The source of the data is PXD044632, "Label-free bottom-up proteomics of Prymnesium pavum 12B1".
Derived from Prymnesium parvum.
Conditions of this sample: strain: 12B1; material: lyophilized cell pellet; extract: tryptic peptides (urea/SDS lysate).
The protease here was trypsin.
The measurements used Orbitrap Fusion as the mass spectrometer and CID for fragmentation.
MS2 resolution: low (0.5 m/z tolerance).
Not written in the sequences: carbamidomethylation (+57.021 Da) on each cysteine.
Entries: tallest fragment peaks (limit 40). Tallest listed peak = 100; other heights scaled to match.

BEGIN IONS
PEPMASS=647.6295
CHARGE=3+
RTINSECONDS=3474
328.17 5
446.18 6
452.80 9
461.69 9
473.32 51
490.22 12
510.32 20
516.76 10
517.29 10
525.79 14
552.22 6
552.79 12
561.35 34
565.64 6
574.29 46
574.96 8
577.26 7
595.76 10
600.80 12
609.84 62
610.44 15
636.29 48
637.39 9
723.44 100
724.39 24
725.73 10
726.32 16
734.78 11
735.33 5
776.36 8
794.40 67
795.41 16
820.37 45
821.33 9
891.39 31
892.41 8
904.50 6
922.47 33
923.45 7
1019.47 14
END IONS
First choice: DKDMCGLAQQASYPTGAK
Estimated confidence: highly likely, 90%
Mods: only the fixed ones; Precursor error: -5.2 ppm
Fragment assignments:
b(8)(2+)	446.18
y(9)-H2O(2+)	452.80
y(9)(2+)	461.69
y(5)	473.32
b(4)	490.22
b(9)(2+)	510.32
y(10)-H2O(2+)	516.76
y(10)(2+)	525.79
y(11)-H2O(2+)	552.22
y(11)(2+)	561.35
b(10)(2+)	574.29
b(11)-H2O(2+)	600.80
b(11)(2+)	609.84
y(6)	636.29
y(6) M+1	637.39
y(7)	723.44
y(7) M+1	724.39
b(13)(2+)	734.78
y(8)-H2O	776.36
y(8)	794.40
y(8) M+1	795.41
b(7)	820.37
b(7) M+1	821.33
b(8)	891.39
b(8) M+1	892.41
y(9)	922.47
y(9) M+1	923.45
b(9)	1019.47